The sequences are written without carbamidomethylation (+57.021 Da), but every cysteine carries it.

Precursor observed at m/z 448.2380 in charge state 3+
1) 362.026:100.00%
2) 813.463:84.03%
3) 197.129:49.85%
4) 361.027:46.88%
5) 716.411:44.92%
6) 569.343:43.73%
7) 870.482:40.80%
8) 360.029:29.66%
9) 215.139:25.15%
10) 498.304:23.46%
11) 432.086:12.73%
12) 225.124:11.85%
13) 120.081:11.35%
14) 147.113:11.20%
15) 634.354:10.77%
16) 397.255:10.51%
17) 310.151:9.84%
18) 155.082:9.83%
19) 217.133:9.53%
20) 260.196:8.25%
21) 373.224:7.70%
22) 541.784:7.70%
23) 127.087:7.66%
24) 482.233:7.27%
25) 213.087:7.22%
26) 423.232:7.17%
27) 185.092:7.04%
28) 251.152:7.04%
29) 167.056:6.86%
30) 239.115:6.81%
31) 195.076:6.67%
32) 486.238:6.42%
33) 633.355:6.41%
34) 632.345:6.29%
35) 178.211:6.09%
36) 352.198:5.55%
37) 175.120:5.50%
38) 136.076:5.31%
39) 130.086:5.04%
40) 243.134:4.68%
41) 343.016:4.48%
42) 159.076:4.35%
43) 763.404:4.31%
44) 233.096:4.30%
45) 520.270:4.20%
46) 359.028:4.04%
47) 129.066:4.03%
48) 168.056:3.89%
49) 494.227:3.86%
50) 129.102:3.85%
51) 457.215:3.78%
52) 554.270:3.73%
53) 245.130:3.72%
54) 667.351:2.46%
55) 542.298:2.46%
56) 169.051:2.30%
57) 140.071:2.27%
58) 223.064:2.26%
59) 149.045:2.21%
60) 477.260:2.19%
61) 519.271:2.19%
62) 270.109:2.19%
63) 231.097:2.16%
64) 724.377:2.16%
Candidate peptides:
- ELETGPFATHLK [secure]
Formula: C61H95N15O19
Bond coverage: 9 of 11
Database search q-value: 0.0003
Neutral mass: 1341.692 Da
Residues the ladder does not order: E1-L2, E3-T4
Peak identities: 813.463 (y7), 716.411 (y6), 569.343 (y5), 870.482 (y8), 215.139 (a2), 498.304 (y4), 225.124 (b2-18), 120.081 (immonium F), 147.113 (y1), 397.255 (y3), 310.151 (ATH internal), 155.082 (GP internal), 217.133 (PF-28 internal), 260.196 (y2), 541.784 (y10-18^2), 127.087 (GP-28 internal), 213.087 (ET-18 internal), 423.232 (ATHL internal), 251.152 (HL internal), 239.115 (TH internal), 352.198 (THL internal), 130.086 (y1-17), 243.134 (b2), 159.076 (TG internal), 129.102 (y1-18), 554.270 (PFATH internal), 245.130 (PF internal), 477.260 (y9-18^2), 231.097 (ET internal)

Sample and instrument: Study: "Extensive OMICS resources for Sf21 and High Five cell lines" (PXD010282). The study covers Spodoptera frugiperda and Trichoplusia ni. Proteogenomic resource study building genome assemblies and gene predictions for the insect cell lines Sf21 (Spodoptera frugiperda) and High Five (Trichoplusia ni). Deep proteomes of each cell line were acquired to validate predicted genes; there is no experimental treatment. Experimental condition: strain: High Five; material: cells; extract: tryptic peptides, high pH reversed-phase prefractionated; method: MaxQuant Andromeda peak list, HCD FTMS. Protein cleavage by trypsin. Fragment peaks have been charge-reduced to 1+ wherever their charge could be determined.